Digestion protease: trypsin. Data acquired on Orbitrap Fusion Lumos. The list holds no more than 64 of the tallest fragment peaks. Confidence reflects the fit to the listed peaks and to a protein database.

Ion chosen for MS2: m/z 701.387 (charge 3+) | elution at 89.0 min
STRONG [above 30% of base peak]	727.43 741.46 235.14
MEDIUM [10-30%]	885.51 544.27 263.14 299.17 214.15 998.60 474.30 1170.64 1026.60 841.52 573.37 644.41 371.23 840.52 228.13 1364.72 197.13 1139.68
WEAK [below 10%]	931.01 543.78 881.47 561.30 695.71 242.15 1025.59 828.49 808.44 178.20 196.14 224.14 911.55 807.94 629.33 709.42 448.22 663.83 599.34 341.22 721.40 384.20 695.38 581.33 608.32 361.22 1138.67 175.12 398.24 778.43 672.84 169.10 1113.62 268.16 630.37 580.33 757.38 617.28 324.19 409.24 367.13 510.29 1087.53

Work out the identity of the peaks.
175.12: y1, 361.22: y3, 474.30: y4, 573.37: y5, 644.41: y6, 741.46: y7, 371.23: y7(2+), 828.49: y8, 885.51: y9, 998.60: y10, 1113.62: y11, 1170.64: y12, 1364.72: y14, 807.94: y16(2+), 881.47: y17(2+), 931.01: y18(2+), 242.15: b2, 341.22: b3, 224.14: b2-18, 324.19: b3-17, 608.32: b5-17, 721.40: b6-17, 778.43: b7-17, 1087.53: b10-17, 543.78: b10-18(2+), 544.27: b10-17(2+), 672.84: b13-17(2+), 214.15: a2, 695.38: prec-18(3+), 695.71: prec-17(3+), 169.10: internal PA, 268.16: internal PAV, 367.13: internal GHGD, 384.20: internal VFH, 808.44: y16(2+) iso1

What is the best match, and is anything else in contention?
* QLVFHIGHGDLGSPAVLVSR (99%)
Likely co-fragmented peptide: YVINAIPPTLTAK, charge 2, m/z 700.91; its peaks: 263.14: b2, 561.30: b5, 727.43: y7, 840.52: y8, 911.55: y9, 1025.59: y10, 1138.67: y11